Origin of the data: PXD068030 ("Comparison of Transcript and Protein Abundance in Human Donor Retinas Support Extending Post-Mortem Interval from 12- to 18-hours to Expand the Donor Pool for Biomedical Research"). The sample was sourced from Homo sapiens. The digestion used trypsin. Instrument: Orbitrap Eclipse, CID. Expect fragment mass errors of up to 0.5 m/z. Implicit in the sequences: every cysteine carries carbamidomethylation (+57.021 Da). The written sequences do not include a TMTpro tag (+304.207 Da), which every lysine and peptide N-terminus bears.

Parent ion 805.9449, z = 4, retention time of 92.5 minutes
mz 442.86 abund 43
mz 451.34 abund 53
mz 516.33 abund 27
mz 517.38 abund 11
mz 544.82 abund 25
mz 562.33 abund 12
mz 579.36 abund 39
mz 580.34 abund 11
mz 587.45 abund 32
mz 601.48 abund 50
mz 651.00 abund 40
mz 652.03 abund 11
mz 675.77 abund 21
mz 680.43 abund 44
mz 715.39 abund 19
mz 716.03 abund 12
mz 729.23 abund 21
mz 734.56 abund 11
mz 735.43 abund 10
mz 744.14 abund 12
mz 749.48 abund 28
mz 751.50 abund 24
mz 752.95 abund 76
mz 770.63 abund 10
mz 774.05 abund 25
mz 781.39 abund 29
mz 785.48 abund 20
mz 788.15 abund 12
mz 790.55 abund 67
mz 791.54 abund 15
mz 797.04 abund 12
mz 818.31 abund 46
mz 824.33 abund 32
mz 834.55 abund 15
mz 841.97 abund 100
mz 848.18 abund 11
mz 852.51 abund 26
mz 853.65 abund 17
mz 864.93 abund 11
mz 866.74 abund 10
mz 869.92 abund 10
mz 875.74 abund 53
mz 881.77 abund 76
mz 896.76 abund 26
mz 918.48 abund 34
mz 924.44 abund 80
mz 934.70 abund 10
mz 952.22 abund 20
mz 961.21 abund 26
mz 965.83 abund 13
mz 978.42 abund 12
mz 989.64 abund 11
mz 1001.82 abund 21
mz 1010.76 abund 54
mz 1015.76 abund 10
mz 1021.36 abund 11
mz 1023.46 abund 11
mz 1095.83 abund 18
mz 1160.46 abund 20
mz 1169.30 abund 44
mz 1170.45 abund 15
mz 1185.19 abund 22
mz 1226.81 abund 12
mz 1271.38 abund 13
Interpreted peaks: 451.34 = y1 +K, 579.36 = y2 +Q, 680.43 = y3 +T, 751.50 = y4 +A, 852.51 = y5 +T, 587.45 = y8++ +HAI, 896.76 = y14++, 961.21 = y15++ +E, 1010.76 = y16++ +V, 1095.83 = y18++ +GI, 1169.30 = y19++ +F, 818.31 = y20+++ +N[+0.9840], 442.86 = b5++, 516.33 = b6++ +F, 544.82 = b7++ +G, 601.48 = b8++ +I, 651.00 = b9++ +V, 715.39 = b10++ +E, 744.14 = b11++ +G, 752.95 = b18+++, 1185.19 = b19++ +I, 790.55 = b19+++, 824.33 = b20+++ +T, 1271.38 = b21++ +A, 881.77 = b22+++ +T, 562.33 = y2-NH3, 834.55 = y5-H2O, 1015.76 = b16-H2O++, 924.44 = b14++ or b23+++, 1226.81 = y20++ or b20-H2O++, 580.34 = y2 isotope, 853.65 = y5 isotope
Peptide matches: {"VIHDN[+0.9840]FGIVEGLM[+15.9949]TTVHAITATQK": 0.90}
Chemical formula: C131[13C]14H236N32[15N]4O43S
Calculated monoisotopic mass: 3219.7459 Da
Error: +1.4 ppm
Matched intensity: 64%
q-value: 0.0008
Source protein: Glyceraldehyde-3-phosphate dehydrogenase (GAPDH, P04406)
Protein positions: 163-186
Measured neutral mass: 3219.750 Da
Residues the ladder does not order: V1-D4, L12-V16, H17-A18